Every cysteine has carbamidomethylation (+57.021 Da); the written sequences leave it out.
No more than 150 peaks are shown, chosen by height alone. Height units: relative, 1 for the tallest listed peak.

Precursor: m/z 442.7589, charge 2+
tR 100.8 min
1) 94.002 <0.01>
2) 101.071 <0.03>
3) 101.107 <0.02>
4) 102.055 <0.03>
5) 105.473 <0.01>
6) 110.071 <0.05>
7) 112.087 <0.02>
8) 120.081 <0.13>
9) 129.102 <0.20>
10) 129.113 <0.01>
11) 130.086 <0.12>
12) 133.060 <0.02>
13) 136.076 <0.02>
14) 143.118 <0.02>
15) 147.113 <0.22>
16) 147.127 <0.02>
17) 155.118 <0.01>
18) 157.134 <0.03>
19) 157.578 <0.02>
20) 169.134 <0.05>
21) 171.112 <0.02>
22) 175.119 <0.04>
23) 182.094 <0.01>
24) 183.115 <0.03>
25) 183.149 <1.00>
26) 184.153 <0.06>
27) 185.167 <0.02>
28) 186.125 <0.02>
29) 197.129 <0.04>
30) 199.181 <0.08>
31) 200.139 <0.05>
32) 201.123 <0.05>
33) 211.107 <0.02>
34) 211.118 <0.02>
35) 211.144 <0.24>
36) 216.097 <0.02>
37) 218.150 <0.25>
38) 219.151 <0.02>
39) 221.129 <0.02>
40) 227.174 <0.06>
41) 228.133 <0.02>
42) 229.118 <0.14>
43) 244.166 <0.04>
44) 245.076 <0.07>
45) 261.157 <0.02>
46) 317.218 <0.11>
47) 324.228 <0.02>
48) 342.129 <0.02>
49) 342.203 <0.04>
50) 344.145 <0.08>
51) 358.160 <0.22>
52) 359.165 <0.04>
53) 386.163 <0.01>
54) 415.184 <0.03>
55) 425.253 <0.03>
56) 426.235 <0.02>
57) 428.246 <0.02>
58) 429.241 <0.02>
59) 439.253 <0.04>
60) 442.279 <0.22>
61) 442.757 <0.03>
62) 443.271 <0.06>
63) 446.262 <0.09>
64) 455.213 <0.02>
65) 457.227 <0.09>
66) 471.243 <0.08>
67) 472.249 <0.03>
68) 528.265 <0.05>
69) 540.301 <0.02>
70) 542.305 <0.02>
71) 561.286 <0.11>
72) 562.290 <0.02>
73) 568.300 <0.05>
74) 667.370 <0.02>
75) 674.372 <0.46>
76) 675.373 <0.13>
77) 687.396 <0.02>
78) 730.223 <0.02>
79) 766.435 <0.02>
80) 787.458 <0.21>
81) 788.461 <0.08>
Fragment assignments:
m/z 147.113: y1
m/z 218.150: y2
m/z 317.218: y3
m/z 446.262: y4
m/z 561.286: y5
m/z 674.372: y6
m/z 787.458: y7
m/z 211.144: b2
m/z 324.228: b3
m/z 439.253: b4
m/z 568.300: b5
m/z 667.370: b6
m/z 129.102: y1-18
m/z 130.086: y1-17
m/z 200.139: y2-18
m/z 201.123: y2-17
m/z 428.246: y4-18
m/z 183.149: a2
m/z 540.301: a5
m/z 442.757: parent^2+
m/z 143.118: int(VA-28)
m/z 171.112: int(VA)
m/z 199.181: int(IL-28)
m/z 227.174: int(IL)
m/z 229.118: int(LD)
m/z 245.076: int(DE)
m/z 342.203: int(ILD)
m/z 344.145: int(DEV)
m/z 358.160: int(LDE)
m/z 415.184: int(DEVA)
m/z 457.227: int(LDEV)
m/z 471.243: int(ILDE)
m/z 101.107: immonium K
m/z 102.055: immonium E
m/z 184.153: a2 iso1
m/z 219.151: y2 iso1
m/z 359.165: int(LDE) iso1
m/z 472.249: int(ILDE) iso1
m/z 562.290: y5 iso1
m/z 675.373: y6 iso1
m/z 788.461: y7 iso1
Best candidate: PILDEVAK
ID confidence: 0.99
PTMs: none
Molecular formula: C40H69N9O13
Intensity explained: 79%
Bonds covered: 7 of 7
Organism: Cupriavidus metallidurans
Cleavage: one end was not made by the enzyme
Order not fixed by the main ion series: none

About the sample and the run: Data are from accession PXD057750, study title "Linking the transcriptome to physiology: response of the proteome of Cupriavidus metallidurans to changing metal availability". The material is from Cupriavidus metallidurans CH34. Cupriavidus metallidurans CH34 and its plasmid-free derivative AE104 were challenged with a toxic metal mix or starved of metals with EDTA and compared with untreated controls. Label-free bottom-up proteomics measured the proteome changes after 3 hours (1.5 cell duplications), in soluble and membrane fractions. Sample details: medium: Tris-buffered mineral salt medium with sodium gluconate. For digestion, trypsin was used. Mass spectrometer Orbitrap Exploris 480, fragmentation HCD.